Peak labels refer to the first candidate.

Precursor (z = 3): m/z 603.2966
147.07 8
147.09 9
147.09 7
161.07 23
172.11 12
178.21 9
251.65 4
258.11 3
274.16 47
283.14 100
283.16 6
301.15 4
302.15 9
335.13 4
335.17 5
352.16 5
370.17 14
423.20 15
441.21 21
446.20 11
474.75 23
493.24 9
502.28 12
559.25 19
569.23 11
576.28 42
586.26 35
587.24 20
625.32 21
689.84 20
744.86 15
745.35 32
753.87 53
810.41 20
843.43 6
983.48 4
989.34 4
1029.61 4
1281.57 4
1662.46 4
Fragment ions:
502.28: y4+
251.65: y4++
474.75: y8++
625.32: y11++
689.84: y12++
753.87: y13++
810.41: y14++
302.15: b2+
559.25: b4+
745.35: b6+
744.86: y13-H2O++
161.07: a1+
274.16: a2+
258.11: internal QE
ID: (cam)-MLQESVDALFDNGRR
Confidence: 80%
Not ruled out: M(cam)LQESVDALFDNGRR (confidence 10%)
Taxon: Mycolicibacterium smegmatis | Measured neutral mass: 1806.868 Da

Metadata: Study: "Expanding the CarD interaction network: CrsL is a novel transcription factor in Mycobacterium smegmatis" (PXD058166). The biological material was derived from Mycolicibacterium smegmatis. Sample conditions: material: cells; genotype: CarD-FLAG; treatment: anhydrotetracycline induction; dose: 1 ng/mL anhydrotetracycline; time: exponential phase (6 h); medium: Middlebrook 7H9 with 0.2% glycerol and 0.05% Tween 80; extract: anti-FLAG immunoprecipitation eluate. Digestion was done with trypsin. Fragmentation was carried out by HCD, with Orbitrap Fusion Lumos as the instrument.